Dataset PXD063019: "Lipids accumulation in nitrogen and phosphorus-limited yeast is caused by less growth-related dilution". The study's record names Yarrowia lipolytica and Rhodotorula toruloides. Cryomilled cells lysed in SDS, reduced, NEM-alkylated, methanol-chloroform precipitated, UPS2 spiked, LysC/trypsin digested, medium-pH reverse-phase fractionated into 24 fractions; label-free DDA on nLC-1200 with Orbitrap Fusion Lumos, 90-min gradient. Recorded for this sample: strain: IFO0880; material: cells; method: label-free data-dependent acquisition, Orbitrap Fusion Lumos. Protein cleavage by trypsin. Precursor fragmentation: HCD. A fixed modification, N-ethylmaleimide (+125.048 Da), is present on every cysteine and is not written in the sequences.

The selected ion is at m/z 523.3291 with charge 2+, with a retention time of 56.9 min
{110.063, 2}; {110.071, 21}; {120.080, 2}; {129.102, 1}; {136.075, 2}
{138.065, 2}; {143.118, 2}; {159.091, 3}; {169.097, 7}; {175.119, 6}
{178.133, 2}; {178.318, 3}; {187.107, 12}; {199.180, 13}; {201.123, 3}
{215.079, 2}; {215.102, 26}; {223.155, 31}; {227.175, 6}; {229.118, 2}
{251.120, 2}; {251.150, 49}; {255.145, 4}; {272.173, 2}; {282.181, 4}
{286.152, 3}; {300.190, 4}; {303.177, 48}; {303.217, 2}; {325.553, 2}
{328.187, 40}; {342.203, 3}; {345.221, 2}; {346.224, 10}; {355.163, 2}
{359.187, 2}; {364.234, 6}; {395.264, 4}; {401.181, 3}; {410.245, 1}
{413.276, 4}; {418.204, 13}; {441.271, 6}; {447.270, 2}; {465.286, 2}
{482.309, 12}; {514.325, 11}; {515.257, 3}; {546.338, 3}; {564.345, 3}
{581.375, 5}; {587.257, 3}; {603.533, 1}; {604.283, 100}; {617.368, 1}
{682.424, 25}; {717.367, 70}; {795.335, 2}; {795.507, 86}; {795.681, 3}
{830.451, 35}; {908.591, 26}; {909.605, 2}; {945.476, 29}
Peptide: HLLTVPLPR
Confidence: 0.85
Other contenders: HLLTVPIPR (confidence 0.10)
I/L variants: identical fragment masses.
Error: -0.7 ppm
Backbone bonds with an ion: 7 of 8
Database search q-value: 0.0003
Order not shown by the fragments: P6-L7
Peak assignments, assuming the first: {"110.07": "Imm-H", "175.12": "y1", "223.16": "a2", "251.15": "b2", "255.15": "y2-17", "272.17": "y2", "346.22": "b3-18", "364.23": "b3", "447.27": "b4-18", "465.29": "b4", "482.31": "y4", "514.33": "parent-18^2", "546.34": "b5-18", "564.35": "b5", "581.38": "y5", "682.42": "y6", "795.51": "y7", "908.59": "y8"}
Likely co-fragmented peptide: VDIIWDQR [z=2] - b2 215.10, y2 303.18, b3 328.19, y3 418.20, b4 441.27, y4 604.28, y5 717.37, y6 830.45, y7 945.48